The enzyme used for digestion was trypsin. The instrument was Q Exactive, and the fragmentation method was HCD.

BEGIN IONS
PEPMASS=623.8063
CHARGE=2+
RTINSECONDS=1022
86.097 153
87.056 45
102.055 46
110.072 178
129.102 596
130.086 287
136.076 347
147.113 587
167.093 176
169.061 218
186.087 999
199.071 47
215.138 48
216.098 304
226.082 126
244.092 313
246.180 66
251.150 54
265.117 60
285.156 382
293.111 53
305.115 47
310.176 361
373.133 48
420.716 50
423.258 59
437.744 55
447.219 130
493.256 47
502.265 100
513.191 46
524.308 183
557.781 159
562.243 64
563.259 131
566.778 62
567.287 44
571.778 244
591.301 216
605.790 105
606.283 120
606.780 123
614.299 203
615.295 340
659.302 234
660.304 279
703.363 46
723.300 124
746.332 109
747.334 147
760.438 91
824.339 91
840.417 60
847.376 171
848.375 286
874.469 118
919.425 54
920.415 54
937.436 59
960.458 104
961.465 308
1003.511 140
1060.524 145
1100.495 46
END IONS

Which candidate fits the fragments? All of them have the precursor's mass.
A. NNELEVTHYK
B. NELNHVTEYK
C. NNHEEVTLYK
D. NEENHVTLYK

D, NEENHVTLYK. Per candidate, the matched b and y ions number 5 for A, 8 for B, 9 for C and 16 for D.

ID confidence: secure, 99%
Interpreted peaks:
ion	m/z
y1-H2O	129.102
y1	147.113
y2	310.176
immonium Y	136.076
precursor-NH3²⁺	615.295
b2	244.092
a2	216.098
y1-NH3	130.086
y4	524.308
immonium H	110.072
y9-H2O²⁺	557.781
immonium L/I	86.097
y8	1003.511
b2-H2O	226.082
b6	723.300
y7	874.469
y8²⁺	502.265
y6	760.438
b7	824.339
y9²⁺	566.778
y3	423.258
b8	937.436
y7²⁺	437.744
b8-H2O	919.425
b8-NH3	920.415
b3	373.133
internal TL	215.138
y8-H2O²⁺	493.256
b9	1100.495
immonium E	102.055
a1	87.056